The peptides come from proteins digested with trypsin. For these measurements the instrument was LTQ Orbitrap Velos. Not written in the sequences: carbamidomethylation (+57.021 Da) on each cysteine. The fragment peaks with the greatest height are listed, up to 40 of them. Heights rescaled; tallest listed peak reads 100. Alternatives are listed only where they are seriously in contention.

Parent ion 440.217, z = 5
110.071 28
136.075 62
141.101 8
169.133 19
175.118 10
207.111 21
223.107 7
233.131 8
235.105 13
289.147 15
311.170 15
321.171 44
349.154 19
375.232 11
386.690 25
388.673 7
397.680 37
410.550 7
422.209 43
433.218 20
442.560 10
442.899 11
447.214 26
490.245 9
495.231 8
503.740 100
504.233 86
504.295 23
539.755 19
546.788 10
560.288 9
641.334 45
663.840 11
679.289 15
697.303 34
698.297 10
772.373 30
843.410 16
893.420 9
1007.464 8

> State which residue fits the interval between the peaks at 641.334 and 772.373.
Between the peaks lies a gap of 131.039, matching methionine (M), for which the residue mass is 131.040.

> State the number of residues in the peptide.
Residue count: 19.

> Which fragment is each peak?
175.118 (y1); 375.232 (y3); 641.334 (y5); 321.171 (y5 2+); 772.373 (y6); 386.690 (y6 2+); 843.410 (y7); 422.209 (y7 2+); 503.740 (y8 2+); 697.303 (b6); 349.154 (b6 2+); 397.680 (b7 2+); 893.420 (b8); 447.214 (b8 2+); 1007.464 (b9); 504.233 (b9 2+); 539.755 (b10 2+); 679.289 (b6-H2O); 388.673 (b7-H2O 2+); 495.231 (b9-H2O 2+); 223.107 (a2); 207.111 (internal-YA-CO); 235.105 (internal-YA); 311.170 (internal-PVN); 110.071 (H immonium); 136.075 (Y immonium)

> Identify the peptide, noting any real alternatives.
SYHHTAPVNALYAMHESLR
Chance of being right: 99%

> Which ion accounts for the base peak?
m/z 503.740: y8 2+, the last 8 residues (YAMHESLR), charge 2+.